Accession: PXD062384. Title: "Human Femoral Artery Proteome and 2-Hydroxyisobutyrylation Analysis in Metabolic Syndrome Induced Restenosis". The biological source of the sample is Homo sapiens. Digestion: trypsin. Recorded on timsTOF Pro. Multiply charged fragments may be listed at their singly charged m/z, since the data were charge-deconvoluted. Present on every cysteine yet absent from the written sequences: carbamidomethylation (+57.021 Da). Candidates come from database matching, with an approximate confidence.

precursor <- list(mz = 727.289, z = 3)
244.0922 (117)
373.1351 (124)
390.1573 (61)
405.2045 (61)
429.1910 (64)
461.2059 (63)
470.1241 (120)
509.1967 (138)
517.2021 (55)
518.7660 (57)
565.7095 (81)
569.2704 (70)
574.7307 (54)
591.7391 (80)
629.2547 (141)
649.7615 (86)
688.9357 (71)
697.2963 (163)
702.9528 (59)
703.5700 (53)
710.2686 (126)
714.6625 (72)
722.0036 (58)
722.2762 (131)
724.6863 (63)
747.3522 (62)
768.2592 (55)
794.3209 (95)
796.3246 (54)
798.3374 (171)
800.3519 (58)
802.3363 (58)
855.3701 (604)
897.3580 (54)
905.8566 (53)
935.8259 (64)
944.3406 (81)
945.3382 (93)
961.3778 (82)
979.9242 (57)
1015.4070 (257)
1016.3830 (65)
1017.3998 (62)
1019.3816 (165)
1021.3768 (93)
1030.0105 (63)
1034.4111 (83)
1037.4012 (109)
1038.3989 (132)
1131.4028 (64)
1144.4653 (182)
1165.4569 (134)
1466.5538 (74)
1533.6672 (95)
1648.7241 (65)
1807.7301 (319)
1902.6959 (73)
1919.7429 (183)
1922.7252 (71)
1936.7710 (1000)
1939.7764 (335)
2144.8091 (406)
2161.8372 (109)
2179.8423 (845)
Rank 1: DQECDKFNQCGTCNEFK (0.99)
Mods: only the fixed ones
Molecular formula: C87H130N26O34S3
Share of listed intensity explained: 52%
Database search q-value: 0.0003
Protein: Cathepsin Z (CTSZ, Q9UBR2)
Residues: 161-177
Order taken from the database: D1-Q2, C4-F7, C13-K17
Peak annotations:
697.30 y5
798.34 y6 +T
855.37 y7 +G
1015.41 y8 +C
629.25 y10^2 +NQ
1807.73 y14
1936.77 y15 +E
244.09 b2 +DQ
373.14 b3 +E
1037.40 b8
1165.46 b9 +Q
1919.74 y15-NH3
1019.38 b8-H2O
574.73 b9-NH3^2
1466.55 b12-NH3
2179.84 parent
1038.40 b8 iso1